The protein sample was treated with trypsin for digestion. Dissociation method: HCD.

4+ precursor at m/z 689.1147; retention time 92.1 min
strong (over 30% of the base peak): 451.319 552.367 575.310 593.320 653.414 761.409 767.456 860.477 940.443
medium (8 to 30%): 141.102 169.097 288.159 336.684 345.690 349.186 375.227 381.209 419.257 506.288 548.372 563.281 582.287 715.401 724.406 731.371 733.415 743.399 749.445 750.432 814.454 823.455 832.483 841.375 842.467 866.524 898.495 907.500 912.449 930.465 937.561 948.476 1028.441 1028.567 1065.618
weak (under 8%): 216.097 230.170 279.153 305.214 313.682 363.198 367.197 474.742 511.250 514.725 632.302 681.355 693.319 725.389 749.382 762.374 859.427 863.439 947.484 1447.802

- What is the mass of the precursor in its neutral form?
  2752.430 Da, the result of (m/z minus 1.00728) times 4.

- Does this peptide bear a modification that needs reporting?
  Yes (a TMTpro tag on the N-terminus, phosphorylation on T10 and a TMTpro tag on K21).

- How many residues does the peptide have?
  Residues: 21.

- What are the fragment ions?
  - 761.409: b5
- 860.477: b6
- 767.456: y4
- 451.319: y1
- 552.367: y2
- 653.414: y3
- 575.310: b3-H2O
- 593.320: b3
- 749.445: y4-H2O
- 1028.567: b8
- 750.432: y4-NH3
- 169.097: int(PA)
- 832.483: a6
- 724.406: y11++
- 866.524: y5
- 842.467: b6-H2O
- 733.415: a5
- 419.257: b1
- 937.561: y6
- 898.495: y15-H3PO4++
- 141.102: int(PA-CO)
- 814.454: y13-H3PO4++
- 375.227: y4-H2O++
- 506.288: b2
- 743.399: b5-H2O
- 582.287: int(PEGVQA)
- 1065.618: y7
- 715.401: y11-H2O++
- 1447.802: y11
- 216.097: int(NT)
- 511.250: int(PEGVQ)
- 947.484: y15++
- 305.214: cleaved tag
- 863.439: y13++

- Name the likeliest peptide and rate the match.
  [TMTpro]-NSSPAVPAPT[Phospho]PEGVQAVNTTK[TMTpro]
How sure: confident, 99%
Other possibilities: none

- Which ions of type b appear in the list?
  b1, b2, b3, b5, b6 and b8.

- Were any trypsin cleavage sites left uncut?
  No.